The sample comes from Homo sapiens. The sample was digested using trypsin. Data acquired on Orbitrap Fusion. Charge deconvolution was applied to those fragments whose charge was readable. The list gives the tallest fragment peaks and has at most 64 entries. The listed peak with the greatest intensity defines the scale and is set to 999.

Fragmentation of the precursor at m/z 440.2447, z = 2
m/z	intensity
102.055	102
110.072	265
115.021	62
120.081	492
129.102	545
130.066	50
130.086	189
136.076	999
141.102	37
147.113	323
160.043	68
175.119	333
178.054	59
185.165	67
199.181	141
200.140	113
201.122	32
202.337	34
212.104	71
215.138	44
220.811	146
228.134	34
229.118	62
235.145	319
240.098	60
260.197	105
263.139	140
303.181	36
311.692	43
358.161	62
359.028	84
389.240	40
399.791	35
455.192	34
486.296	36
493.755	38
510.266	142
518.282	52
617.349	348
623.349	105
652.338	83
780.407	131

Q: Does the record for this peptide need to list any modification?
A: The answer is no.

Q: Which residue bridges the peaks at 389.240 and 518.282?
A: Peak-to-peak difference 129.042; matches glutamate (E), residue mass 129.043.

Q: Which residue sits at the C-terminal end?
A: Residue: lysine (K).

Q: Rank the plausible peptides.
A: VYVEELK [99%]

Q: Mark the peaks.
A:
136.08 imm(Y)
129.10 y1-18
617.35 y5
147.11 y1
235.15 a2
130.09 y1-17
263.14 b2
780.41 y6
260.20 y2
102.06 imm(E)
358.16 internal-VEE
229.12 internal-VE
518.28 y4
389.24 y3
201.12 internal-VE-28